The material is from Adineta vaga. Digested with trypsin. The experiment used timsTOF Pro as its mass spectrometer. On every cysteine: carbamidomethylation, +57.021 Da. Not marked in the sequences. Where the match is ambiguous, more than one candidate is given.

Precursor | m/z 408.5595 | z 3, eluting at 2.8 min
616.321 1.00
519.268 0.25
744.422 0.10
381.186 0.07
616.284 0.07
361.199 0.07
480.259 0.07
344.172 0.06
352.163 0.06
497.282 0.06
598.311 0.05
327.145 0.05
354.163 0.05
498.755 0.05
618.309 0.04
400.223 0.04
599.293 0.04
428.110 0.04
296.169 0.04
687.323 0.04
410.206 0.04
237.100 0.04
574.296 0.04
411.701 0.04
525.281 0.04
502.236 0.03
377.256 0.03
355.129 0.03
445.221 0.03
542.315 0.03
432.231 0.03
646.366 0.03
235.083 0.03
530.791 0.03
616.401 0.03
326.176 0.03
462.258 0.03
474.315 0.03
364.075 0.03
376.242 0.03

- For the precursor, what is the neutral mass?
  That works out to 1222.657 Da: (m/z − 1.00728) × 3.

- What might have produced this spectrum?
  KVDHKPSAWR (0.99)

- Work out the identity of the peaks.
  296.169,b5-NH3^2
344.172,y2-NH3
352.163,internal VDH
361.199,y2
381.186,internal DHK
480.259,b4
498.755,y8^2
502.236,y4-NH3
519.268,y4
525.281,b9^2
598.311,y5-H2O
599.293,y5-NH3
616.321,y5
744.422,y6

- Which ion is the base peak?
  m/z 616.321 is y5: the last 5 residues (PSAWR), charge 1+.

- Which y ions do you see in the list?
  y2, y4, y5, y6 and y8.

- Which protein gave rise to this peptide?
  Uncharacterized protein (EDS130_LOCUS14997, A0A814H0B6, Adineta ricciae), residues 73 to 82 (not unique: other genes encoding it, 2).

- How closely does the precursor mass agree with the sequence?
  The calculated m/z comes out at 408.5596, for an error of -0.3 ppm.